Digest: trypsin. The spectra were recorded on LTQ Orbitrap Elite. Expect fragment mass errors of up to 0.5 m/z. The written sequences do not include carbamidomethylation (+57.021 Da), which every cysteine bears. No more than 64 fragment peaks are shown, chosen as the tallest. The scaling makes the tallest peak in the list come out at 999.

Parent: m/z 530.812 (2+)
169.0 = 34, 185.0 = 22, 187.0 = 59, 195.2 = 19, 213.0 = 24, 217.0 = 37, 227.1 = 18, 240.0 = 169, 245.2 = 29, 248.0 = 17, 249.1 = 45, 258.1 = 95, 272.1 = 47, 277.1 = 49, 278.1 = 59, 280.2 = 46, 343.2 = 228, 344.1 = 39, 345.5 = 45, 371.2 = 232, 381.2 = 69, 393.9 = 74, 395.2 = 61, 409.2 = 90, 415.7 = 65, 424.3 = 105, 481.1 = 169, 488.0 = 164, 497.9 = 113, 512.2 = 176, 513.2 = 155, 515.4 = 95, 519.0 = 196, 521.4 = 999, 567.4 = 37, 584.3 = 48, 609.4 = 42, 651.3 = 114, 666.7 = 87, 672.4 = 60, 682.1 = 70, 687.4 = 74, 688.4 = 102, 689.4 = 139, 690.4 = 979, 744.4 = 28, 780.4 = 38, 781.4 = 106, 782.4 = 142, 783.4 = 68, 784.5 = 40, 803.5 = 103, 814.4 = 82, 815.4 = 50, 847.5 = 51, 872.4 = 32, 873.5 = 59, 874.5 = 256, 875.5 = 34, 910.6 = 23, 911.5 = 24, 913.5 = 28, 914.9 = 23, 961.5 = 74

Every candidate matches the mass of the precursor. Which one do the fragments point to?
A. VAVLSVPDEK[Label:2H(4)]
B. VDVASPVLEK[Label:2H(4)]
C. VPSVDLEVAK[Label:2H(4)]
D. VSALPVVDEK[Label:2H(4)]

Candidate D: VSALPVVDEK[Label:2H(4)].

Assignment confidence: 0.99
Explained peaks: 187.0: b2 | 240.0: b3-18 | 258.1: b3 | 280.2: y2 | 343.2: a4 | 371.2: b4 | 395.2: y3 | 521.4: parent-18^2 | 567.4: b6 | 672.4: y6-18 | 690.4: y6 | 781.4: b8 | 803.5: y7 | 874.5: y8 | 875.5: y8 iso1 | 910.6: b9 | 961.5: y9